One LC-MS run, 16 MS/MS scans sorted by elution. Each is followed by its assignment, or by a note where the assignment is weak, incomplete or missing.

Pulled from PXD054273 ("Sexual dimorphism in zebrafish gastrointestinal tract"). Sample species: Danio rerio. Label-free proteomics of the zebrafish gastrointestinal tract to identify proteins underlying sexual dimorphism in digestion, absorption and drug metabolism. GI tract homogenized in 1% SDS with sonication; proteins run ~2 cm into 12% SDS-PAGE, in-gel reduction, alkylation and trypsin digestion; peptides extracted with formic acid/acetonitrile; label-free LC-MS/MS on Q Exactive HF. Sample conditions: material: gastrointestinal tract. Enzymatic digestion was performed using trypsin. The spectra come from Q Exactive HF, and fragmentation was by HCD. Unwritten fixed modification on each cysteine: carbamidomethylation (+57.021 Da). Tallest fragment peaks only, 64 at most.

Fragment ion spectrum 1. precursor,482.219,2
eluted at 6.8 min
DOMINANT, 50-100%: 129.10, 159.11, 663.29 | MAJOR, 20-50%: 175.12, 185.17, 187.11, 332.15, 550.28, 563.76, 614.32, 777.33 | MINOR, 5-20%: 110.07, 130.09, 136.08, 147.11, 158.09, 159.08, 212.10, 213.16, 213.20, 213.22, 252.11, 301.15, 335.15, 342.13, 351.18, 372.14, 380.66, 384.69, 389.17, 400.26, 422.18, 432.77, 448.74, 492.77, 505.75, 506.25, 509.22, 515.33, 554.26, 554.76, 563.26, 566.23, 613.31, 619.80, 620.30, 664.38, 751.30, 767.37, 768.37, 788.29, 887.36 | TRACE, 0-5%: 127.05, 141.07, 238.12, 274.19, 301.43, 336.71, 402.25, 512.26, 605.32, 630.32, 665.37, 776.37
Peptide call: SVNPGSSCR
Chance of being right: 99%
Also possible: none
Fragment matches: y6 663.29; a2 159.11; y6++ 332.15; y7 777.33; b2 187.11; y1 175.12; y5 566.23; b3 301.15; y3 422.18; y7-NH3++ 380.66; y2 335.15; y1-NH3 158.09; y4 509.22; y7++ 389.17

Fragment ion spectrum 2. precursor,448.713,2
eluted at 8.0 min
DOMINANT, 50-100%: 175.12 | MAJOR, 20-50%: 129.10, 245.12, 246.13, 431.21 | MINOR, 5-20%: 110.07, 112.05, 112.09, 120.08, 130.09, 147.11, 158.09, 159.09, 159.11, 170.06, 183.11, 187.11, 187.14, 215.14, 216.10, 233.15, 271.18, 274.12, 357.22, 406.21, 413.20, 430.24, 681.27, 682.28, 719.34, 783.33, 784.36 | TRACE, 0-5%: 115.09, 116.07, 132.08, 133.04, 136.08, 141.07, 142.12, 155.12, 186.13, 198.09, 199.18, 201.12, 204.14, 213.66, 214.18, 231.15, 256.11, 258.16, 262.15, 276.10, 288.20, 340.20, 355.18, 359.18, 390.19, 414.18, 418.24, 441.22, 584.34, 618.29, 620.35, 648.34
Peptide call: ITEM(ox)CVK
Chance of being right: 90%
Also possible: none
Fragment matches: y1-H2O 129.10; a2 187.14; y1 147.11; y6 783.33; y5 682.28; y6-CH4SO 719.34; y1-NH3 130.09; b2 215.14; y3 406.21; imm C(cam) 133.04; y5-CH4SO 618.29

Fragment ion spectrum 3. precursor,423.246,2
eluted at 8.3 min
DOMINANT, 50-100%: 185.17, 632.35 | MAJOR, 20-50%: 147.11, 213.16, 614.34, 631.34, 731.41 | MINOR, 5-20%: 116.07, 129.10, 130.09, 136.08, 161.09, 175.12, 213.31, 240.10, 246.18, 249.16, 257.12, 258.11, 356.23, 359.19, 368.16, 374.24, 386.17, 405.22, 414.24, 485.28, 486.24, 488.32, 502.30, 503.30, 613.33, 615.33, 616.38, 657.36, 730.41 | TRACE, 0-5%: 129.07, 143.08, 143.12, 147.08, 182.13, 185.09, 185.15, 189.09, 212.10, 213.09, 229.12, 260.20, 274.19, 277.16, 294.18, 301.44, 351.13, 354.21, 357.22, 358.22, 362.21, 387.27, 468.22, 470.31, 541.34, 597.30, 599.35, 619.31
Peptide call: QTQTIVR
Chance of being right: 90%
Also possible: none
Fragment matches: y1 175.12; y4 488.32; prec-H2O++ 414.24; y5 616.38; b2-H2O 212.10; y2 274.19; y4-H2O 470.31; y3 387.27; y5-NH3 599.35; b2-NH3 213.09

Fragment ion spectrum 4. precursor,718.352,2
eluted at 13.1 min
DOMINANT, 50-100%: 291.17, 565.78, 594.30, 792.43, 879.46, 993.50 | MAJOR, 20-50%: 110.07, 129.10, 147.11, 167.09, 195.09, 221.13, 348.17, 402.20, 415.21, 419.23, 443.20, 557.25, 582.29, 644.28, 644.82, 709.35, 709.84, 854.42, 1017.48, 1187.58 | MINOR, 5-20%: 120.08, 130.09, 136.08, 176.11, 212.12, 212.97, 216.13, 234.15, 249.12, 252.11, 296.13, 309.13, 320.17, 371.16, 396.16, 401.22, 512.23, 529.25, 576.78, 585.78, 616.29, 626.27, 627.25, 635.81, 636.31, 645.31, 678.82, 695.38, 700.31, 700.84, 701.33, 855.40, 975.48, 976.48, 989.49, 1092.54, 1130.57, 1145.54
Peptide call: FTGHNSPLYQGSK
Chance of being right: 99%
Also possible: none
Fragment matches: y9 993.50; y7 792.43; y8 879.46; y3 291.17; y11++ 594.30; y10++ 565.78; prec-NH3++ 709.84; a4 415.21; y12++ 644.82; prec-H2O++ 709.35; y5 582.29; b6 644.28; b5 557.25; imm H 110.07; y4 419.23; b4 443.20; y11 1187.58; b8 854.42; b9 1017.48; GH internal 195.09; y1 147.11; y4-NH3 402.20; GH-CO internal 167.09; a2 221.13; y1-H2O 129.10; y2 234.15; b10 1145.54; imm F 120.08; y9-NH3 976.48; imm Y 136.08; y4-H2O 401.22; b6-H2O 626.27; HN internal 252.11; y1-NH3 130.09; b6-NH3 627.25; y12-NH3++ 636.31; y11-NH3++ 585.78; GHN internal 309.13; b2 249.12; y12-H2O++ 635.81; GHNS internal 396.16; y6 695.38; y10 1130.57; a9 989.49; y2-H2O 216.13; a6 616.29

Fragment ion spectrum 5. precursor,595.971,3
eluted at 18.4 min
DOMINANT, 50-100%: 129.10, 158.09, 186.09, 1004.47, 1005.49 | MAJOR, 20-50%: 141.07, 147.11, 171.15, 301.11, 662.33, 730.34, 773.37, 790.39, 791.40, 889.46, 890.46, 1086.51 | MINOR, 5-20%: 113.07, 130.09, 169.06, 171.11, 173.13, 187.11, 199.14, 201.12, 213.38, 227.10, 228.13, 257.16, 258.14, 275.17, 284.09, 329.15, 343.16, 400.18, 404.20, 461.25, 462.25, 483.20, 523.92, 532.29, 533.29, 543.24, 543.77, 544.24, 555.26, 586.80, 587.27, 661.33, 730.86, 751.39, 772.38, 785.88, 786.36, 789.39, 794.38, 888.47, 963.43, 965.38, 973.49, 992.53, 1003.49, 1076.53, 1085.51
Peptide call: VVQVDIKPCSQQPCK
Chance of being right: 90%
Also possible: none
Fragment matches: y1-H2O 129.10; a2 171.15; y1 147.11; y3 404.20; y1-NH3 130.09; b2 199.14; y13-NH3++ 785.88; y13++ 794.38

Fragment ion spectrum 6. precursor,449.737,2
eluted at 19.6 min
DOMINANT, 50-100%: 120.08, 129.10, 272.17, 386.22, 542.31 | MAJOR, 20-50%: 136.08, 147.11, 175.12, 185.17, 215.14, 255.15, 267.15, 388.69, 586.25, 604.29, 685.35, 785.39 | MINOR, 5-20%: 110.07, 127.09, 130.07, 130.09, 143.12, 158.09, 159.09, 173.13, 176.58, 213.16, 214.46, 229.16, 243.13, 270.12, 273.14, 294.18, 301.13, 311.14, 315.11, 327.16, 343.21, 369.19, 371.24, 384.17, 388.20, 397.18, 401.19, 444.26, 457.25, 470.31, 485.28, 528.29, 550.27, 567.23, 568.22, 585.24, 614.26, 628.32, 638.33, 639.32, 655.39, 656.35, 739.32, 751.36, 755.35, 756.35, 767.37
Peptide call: IEQAYFK
Chance of being right: 99%
Also possible: none
Fragment matches: imm F 120.08; y1-H2O 129.10; y6 785.39; a2 215.14; y1 147.11; imm Y 136.08; y2 294.18; y5-NH3 639.32; y5 656.35; y1-NH3 130.09; y4 528.29; b2 243.13; y3 457.25; y6-H2O 767.37

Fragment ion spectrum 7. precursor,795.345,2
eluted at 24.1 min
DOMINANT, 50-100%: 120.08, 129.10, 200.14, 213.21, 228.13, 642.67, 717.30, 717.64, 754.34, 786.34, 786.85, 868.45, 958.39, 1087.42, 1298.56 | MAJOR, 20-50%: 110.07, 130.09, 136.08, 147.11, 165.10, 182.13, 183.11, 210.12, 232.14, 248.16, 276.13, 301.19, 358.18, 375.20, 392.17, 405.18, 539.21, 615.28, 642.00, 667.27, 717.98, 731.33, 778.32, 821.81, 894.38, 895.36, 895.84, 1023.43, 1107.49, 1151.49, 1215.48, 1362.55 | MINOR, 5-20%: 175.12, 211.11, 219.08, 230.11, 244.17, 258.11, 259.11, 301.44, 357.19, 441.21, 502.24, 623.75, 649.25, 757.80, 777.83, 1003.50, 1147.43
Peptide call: QVFQEYQQM(ox)CGR
Chance of being right: 99%
Also possible: none
Fragment matches: a2 200.14; imm F 120.08; y8 1087.42; y7 958.39; b2 228.13; prec-H2O++ 786.34; y10-CH4SO 1298.56; y5 667.27; y9 1215.48; y10 1362.55; y7-CH4SO 894.38; y9-CH4SO 1151.49; y8-CH4SO 1023.43; y3 392.17; y4 539.21; b5-NH3 615.28; b3 375.20; b2-H2O 210.12; FQE internal 405.18; y2 232.14; imm Y 136.08; y6-CH4SO 731.33; b3-NH3 358.18; y1 175.12; b3-H2O 357.19; b2-NH3 211.11

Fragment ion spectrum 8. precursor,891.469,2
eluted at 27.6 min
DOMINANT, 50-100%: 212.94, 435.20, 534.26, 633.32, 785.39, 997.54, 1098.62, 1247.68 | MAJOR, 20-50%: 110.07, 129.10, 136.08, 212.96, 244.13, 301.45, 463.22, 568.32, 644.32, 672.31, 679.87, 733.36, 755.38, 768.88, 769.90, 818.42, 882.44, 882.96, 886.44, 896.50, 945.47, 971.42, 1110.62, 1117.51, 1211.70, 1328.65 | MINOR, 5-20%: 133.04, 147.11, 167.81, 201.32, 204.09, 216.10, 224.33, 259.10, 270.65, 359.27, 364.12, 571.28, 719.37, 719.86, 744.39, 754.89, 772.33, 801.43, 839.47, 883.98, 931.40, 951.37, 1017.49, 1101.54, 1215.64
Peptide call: SGVYQHLTGSALGGHAVK
Chance of being right: 99%
Also possible: none
Fragment matches: y11 997.54; b7 785.39; y13 1247.68; b16++ 768.88; b6 672.31; y12 1110.62; b15++ 733.36; prec-NH3++ 882.96; y10 896.50; b17++ 818.42; imm H 110.07; b3 244.13; imm Y 136.08; y1-H2O 129.10; y6 568.32; b8 886.44; b14 1328.65; y14-NH3++ 679.87; b11 1101.54; y9 839.47; y1 147.11; GSA internal 216.10

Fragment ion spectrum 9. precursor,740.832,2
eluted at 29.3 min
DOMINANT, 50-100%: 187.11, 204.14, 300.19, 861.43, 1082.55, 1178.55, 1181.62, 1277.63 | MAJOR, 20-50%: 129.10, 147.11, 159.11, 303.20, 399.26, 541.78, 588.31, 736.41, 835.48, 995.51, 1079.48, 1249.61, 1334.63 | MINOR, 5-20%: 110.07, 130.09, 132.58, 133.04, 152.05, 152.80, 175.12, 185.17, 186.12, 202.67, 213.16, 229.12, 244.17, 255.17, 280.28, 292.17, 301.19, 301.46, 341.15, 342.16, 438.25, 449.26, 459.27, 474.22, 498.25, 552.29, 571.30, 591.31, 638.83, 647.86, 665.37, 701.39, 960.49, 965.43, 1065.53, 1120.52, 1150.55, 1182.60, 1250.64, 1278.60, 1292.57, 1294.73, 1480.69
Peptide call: TSGDCVCIEGVAGR
Chance of being right: 90%
Also possible: none
Fragment matches: y8 861.43; y6 588.31; y5 459.27; y10 1120.52; y9 960.49; y1 175.12; y12 1292.57; y7 701.39; imm C(cam) 133.04

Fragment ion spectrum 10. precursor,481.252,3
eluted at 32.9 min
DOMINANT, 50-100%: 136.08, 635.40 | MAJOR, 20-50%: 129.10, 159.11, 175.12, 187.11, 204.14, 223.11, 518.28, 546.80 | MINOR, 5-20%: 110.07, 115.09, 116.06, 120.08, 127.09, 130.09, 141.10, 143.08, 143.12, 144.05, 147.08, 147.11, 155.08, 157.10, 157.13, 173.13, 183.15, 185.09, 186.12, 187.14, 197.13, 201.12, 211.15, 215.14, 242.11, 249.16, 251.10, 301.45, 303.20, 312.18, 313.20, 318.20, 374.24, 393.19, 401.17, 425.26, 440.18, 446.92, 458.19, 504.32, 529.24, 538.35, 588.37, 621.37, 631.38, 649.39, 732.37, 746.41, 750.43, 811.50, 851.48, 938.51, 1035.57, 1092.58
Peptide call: VSYGPSTDPLIHR
Chance of being right: 99%
Also possible: none
Fragment matches: y5 635.40; imm Y 136.08; y1 175.12; b2 187.11; a2 159.11; y9++ 518.28; y10++ 546.80; SY-CO internal 223.11; y7 851.48; y3 425.26; PSTD internal 401.17; y5++ 318.20; y8 938.51; y2 312.18; y6 750.43; GP internal 155.08; imm H 110.07; y4 538.35; GP-CO internal 127.09; PS internal 185.09; PL-CO internal 183.15; PS-CO internal 157.10; y9 1035.57; GPS internal 242.11; PL internal 211.15; y10 1092.58; SY internal 251.10

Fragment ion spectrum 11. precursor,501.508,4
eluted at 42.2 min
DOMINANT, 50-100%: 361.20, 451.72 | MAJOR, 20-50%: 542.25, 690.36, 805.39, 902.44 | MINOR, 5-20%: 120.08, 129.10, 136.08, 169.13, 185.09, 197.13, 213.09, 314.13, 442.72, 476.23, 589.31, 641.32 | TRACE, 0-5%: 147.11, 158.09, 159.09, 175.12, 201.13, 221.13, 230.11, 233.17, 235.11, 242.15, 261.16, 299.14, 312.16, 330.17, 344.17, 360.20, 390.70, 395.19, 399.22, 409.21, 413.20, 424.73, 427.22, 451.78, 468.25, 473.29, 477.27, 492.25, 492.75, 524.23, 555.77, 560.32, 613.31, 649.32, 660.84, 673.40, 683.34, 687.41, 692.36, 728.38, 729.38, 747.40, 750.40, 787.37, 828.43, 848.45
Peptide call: YYKVEPLDFTGTDAQKK
Chance of being right: 90%
Also possible: none
Fragment matches: imm Y 136.08; imm F 120.08; y1-H2O 129.10; y7 747.40; y8 848.45; y7-H2O 729.38; y8++ 424.73; y10++ 555.77; a2 299.14; b5 683.34; y1 147.11; b6++ 390.70; y12++ 660.84

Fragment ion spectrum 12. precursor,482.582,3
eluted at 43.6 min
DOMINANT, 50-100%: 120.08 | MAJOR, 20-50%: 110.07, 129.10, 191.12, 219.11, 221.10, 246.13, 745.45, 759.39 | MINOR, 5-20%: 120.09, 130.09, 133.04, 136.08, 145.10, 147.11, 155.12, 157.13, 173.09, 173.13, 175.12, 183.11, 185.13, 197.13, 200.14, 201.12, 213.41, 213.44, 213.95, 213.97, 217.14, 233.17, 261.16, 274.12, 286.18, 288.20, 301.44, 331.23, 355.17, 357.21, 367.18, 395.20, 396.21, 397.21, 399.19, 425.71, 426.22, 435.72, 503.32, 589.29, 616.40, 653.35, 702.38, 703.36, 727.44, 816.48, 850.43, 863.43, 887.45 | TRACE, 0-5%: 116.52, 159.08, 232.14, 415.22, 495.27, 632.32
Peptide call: CLTALQGLYHNR
Chance of being right: 99%
Also possible: none
Fragment matches: a2 246.13; y6 759.39; imm H 110.07; imm Y 136.08; y4 589.29; y3 426.22; y1 175.12; y7 887.45; LTA internal 286.18; y7-NH3++ 435.72; a1 133.04; y5 702.38; b2 274.12

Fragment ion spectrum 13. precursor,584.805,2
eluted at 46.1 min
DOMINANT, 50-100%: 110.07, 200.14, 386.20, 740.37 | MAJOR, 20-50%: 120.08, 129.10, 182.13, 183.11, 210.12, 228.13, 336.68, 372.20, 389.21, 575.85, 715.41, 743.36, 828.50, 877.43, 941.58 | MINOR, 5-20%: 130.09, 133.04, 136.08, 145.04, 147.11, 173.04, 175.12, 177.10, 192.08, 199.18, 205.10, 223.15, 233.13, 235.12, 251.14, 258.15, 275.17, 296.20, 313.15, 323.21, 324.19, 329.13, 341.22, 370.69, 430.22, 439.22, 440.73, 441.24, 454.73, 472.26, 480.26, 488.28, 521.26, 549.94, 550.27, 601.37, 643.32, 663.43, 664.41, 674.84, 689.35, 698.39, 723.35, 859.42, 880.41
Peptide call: GFTTTLQCLK
Chance of being right: 60%
Also possible: none
Fragment matches: y1-H2O 129.10; imm F 120.08; y1 147.11; a2 177.10; imm C(cam) 133.04; y1-NH3 130.09; b2 205.10
Probably mixed in: QVILNLVNQK, 2+, precursor 584.86. Ions: b2 228.13; y2 275.17; b3 341.22; y3 389.21; y4 488.28; y5 601.37; y6 715.41; y7 828.50; y8 941.58

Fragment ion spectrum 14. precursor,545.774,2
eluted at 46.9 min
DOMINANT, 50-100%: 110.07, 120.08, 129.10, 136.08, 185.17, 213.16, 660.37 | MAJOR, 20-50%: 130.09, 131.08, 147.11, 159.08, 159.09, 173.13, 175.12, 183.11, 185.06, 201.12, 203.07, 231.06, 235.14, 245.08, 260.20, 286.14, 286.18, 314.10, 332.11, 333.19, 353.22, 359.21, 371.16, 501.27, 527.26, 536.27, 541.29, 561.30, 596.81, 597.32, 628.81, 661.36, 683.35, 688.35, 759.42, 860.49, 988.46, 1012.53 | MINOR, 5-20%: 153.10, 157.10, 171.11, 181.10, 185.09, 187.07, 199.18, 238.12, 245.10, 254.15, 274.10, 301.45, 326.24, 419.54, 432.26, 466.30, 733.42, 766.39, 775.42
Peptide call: DDTVVEVWK
Chance of being right: 99%
Also possible: none
Fragment matches: y5 660.37; y1-H2O 129.10; y1 147.11; y2 333.19; b2 231.06; y1-NH3 130.09; b3-H2O 314.10; y7 860.49; a2 203.07; b3 332.11; imm W 159.09; y4 561.30; y3 432.26
Probably mixed in: LGDVYVNDAFGTAHR, 3+, precursor 545.60. Ions: b2 171.11; y1 175.12; b3 286.14; y5 541.29; y6 688.35; y9 988.46

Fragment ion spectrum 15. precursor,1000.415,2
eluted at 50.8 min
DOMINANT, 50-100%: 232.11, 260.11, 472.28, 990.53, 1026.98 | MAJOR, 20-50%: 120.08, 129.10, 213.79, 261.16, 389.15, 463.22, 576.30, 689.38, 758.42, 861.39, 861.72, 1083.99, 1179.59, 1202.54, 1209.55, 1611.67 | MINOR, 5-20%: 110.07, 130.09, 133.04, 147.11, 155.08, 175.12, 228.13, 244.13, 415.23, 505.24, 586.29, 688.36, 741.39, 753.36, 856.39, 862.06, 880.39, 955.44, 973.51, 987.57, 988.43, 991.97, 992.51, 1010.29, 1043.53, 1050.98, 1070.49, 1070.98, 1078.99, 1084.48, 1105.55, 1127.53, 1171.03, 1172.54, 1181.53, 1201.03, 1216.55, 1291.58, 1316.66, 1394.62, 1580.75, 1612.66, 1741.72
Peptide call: CVEGCECDPGFILSDNK
Chance of being right: 99%
Also possible: none
Fragment matches: y9 990.53; a2 232.11; b2 260.11; imm F 120.08; y4 463.22; y5 576.30; y6 689.38; y1-H2O 129.10; y2 261.16; y14 1611.67; b3 389.15; y1 147.11; y2-NH3 244.13; a1 133.04; y9-NH3 973.51; y12 1394.62; PGFI internal 415.23; y10 1105.55; y1-NH3 130.09; b8 1010.29

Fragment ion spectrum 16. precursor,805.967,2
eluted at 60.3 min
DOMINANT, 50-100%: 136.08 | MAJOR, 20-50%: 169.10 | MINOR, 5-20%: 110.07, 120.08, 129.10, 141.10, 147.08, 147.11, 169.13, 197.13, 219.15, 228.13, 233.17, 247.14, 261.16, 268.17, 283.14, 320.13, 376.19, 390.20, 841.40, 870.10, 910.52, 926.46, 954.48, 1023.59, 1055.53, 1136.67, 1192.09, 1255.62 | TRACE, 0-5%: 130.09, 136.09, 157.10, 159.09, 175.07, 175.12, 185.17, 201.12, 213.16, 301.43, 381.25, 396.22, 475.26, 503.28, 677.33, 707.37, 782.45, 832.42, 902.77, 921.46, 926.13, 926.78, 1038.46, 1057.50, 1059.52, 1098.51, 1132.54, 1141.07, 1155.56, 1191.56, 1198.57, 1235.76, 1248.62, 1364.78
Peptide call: VFEVILQNHVATLK
Chance of being right: 99%
Also possible: none
Fragment matches: b3 376.19; imm F 120.08; y1-H2O 129.10; y10 1136.67; y9 1023.59; b2 247.14; a2 219.15; y1 147.11; y8 910.52; imm H 110.07; b4 475.26; y1-NH3 130.09; y7 782.45; y12 1364.78; y11 1235.76